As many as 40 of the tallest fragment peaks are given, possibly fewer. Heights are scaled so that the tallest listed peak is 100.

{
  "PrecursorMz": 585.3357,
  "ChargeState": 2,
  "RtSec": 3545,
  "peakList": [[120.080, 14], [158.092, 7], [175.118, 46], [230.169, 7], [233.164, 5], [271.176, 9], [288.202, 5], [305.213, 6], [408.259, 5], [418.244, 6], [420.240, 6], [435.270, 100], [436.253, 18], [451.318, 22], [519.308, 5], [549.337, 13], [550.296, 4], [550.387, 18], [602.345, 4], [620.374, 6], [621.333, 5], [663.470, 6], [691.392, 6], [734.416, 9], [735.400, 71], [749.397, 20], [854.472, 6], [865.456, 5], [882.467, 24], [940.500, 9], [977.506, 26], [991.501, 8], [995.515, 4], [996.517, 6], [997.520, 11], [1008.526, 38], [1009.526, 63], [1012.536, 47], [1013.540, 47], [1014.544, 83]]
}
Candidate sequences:
1. (tmtpro)-MLADFLR: more likely than not
2. (tmtpro)-MIADFLR: less likely
I/L variants: identical fragment masses.
Peak assignments (first sequence): 120.08: immonium F | 158.09: y1-NH3 | 175.12: y1 | 271.18: y2-NH3 | 288.20: y2 | 305.21: intact tag | 408.26: a1 | 418.24: y3-NH3 | 435.27: y3 | 436.25: b1 | 549.34: b2 | 550.30: y4 | 620.37: b3 | 621.33: y5 | 734.42: y6 | 735.40: b4 | 854.47: a5 | 882.47: b5

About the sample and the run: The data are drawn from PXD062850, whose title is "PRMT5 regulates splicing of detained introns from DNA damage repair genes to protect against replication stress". The sample was prepared from Homo sapiens. The study asks why Merkel cell carcinoma cells are sensitive to PRMT5 inhibition. Cells were treated with a PRMT5 inhibitor for 4, 8 or 12 days and profiled by multiplexed TMT proteomics, alongside CRISPR screening and transcriptome analysis of detained intron splicing. The sample: material: Merkel cell carcinoma cells. Digestion enzyme: trypsin. Instrument: Orbitrap Eclipse, HCD.